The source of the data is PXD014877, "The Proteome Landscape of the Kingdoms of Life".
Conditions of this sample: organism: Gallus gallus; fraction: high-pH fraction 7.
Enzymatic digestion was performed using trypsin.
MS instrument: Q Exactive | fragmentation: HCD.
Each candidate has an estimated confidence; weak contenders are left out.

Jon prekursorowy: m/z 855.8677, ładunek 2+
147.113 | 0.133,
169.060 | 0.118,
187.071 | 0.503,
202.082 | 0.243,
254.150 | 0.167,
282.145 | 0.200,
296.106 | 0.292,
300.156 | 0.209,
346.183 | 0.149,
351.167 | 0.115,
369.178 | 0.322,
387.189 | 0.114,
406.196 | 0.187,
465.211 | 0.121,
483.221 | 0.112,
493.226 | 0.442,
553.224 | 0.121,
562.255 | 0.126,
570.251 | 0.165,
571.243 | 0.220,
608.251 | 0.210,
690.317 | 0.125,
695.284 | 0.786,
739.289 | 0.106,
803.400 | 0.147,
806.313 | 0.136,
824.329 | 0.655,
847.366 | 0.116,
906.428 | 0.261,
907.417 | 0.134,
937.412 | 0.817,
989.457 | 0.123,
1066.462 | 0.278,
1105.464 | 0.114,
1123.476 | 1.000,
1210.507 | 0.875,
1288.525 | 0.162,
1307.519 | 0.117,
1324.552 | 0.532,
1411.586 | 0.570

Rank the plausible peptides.
EGLSNSGELESDSGSDK
Posterior probability: 0.99

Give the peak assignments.
1123.476  y11+
1210.507  y12+
937.412  y9+
695.284  y7+
824.329  y8+
1411.586  y14+
1324.552  y13+
187.071  b2+
493.226  y5+
369.178  b4-H2O+
1066.462  y10+
202.082  int. SN
571.243  b6-NH3+
608.251  y6+
300.156  b3+
282.145  b3-H2O+
406.196  y4+
570.251  b6-H2O+
1288.525  b13-NH3+
806.313  y8-H2O+
147.113  y1+
169.060  b2-H2O+
1307.519  y13-NH3+
1105.464  y11-H2O+
387.189  b4+
483.221  b5-H2O+

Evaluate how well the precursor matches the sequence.
With a calculated m/z of 855.8687, the error comes to -1.1 ppm.

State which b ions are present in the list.
b2, b3 and b4.